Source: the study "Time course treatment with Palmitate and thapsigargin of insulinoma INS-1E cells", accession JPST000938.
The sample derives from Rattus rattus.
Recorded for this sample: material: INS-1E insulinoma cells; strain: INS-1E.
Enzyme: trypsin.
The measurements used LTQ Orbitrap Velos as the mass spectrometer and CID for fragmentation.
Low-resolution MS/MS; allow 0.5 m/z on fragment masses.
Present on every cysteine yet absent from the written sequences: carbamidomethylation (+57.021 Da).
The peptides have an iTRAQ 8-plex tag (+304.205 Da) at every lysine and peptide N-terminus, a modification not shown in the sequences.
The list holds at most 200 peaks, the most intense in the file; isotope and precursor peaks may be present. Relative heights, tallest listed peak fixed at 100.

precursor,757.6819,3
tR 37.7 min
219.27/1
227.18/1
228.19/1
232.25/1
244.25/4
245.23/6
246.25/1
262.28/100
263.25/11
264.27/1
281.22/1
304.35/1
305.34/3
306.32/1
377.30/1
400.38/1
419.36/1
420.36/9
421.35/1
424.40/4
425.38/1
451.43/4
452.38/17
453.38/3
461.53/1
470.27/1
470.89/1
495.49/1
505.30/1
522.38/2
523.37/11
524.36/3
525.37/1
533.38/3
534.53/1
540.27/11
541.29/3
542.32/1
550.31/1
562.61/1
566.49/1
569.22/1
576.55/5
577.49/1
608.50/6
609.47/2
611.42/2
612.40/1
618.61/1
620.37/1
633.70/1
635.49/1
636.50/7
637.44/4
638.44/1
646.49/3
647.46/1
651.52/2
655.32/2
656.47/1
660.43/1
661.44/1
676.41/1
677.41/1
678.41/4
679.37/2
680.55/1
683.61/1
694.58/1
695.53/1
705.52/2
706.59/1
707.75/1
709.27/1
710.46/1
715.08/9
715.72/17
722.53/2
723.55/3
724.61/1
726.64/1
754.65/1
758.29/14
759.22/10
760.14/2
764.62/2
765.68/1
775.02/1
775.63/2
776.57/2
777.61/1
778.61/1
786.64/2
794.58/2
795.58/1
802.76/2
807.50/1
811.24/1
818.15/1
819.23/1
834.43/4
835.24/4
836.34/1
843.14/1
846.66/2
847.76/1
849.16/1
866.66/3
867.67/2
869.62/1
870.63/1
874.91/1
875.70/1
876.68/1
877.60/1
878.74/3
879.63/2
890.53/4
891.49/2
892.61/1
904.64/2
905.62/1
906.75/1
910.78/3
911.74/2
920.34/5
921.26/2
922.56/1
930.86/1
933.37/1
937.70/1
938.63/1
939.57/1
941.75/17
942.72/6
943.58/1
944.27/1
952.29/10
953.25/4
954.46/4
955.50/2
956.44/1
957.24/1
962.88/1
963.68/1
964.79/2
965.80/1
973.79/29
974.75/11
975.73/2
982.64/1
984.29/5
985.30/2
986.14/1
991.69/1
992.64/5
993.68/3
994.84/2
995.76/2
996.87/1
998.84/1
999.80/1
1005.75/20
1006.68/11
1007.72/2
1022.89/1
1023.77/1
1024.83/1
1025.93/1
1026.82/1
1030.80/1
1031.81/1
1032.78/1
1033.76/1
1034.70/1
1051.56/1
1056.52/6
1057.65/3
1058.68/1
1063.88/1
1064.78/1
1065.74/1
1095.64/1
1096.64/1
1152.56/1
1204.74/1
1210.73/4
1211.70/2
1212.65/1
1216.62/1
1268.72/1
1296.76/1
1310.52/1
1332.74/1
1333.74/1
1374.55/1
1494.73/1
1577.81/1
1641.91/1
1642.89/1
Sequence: FALSAM(ox)DM(ox)EQRDYDSR (firm)
Modified residues: oxidation on M6 and oxidation on M8 | Matched intensity: 39% | Backbone bonds with an ion: 10 of 15 | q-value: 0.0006 | Observed mass: 2270.024 Da
Fragment assignments: {"262.28": "y2", "540.27": "y4", "655.32": "y5", "452.38": "b1", "523.37": "b2", "636.50": "b3", "723.55": "b4", "794.58": "b5", "941.75": "b6", "1056.52": "b7", "1005.75": "b14++", "244.25": "y2-H2O", "245.23": "y2-NH3", "522.38": "y4-H2O", "424.40": "a1", "453.38": "b1 isotope", "524.36": "b2 isotope", "541.29": "y4 isotope", "656.47": "y5 isotope", "724.61": "b4 isotope", "795.58": "b5 isotope", "942.72": "b6 isotope", "1057.65": "b7 isotope"}